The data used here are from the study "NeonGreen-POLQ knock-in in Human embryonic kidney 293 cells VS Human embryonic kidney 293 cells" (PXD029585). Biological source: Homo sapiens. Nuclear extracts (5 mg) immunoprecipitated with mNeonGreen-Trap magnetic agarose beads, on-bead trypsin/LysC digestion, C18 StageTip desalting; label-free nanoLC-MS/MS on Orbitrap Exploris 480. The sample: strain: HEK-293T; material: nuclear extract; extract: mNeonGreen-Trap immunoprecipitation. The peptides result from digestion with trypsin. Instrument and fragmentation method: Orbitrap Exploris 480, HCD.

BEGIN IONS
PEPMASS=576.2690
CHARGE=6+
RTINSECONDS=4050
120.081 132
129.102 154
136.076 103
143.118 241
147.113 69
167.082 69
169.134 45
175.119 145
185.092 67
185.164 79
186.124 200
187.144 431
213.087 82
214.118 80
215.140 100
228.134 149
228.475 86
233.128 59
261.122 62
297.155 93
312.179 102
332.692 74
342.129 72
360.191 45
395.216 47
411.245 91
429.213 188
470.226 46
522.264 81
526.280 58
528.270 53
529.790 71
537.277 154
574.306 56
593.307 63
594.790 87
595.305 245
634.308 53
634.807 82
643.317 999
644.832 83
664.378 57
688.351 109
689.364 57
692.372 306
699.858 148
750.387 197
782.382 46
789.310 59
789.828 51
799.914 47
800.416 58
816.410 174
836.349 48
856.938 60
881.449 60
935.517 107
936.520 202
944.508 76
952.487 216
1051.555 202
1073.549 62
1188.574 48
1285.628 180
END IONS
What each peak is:
y(1) 147.11
y(9)(2+) 529.79
y(10)(2+) 595.31
y(11)(2+) 644.83
y(15)(2+) 881.45
y(1)-H2O 129.10
immonium F 120.08
immonium Y 136.08
Proposed peptide: EMIDPDKFCSLCHATFNDPVMAQQHYVGKK
Assignment confidence: 60%
Runners-up: none in contention
Observed mass: 3451.570 Da
Apparently also in the isolation window: GIDIHGVPYVINVTLPDEKQNYVHR/5 at m/z 576.11, with y(1) 175.12, y(2) 312.18, y(3) 411.25, y(4) 574.31, b(6) 593.31, y(5) 688.35, b(7) 692.37, y(6) 816.41, y(7) 944.51, b(9) 952.49, b(10) 1051.56, y(8) 1073.55, y(9) 1188.57, y(10) 1285.63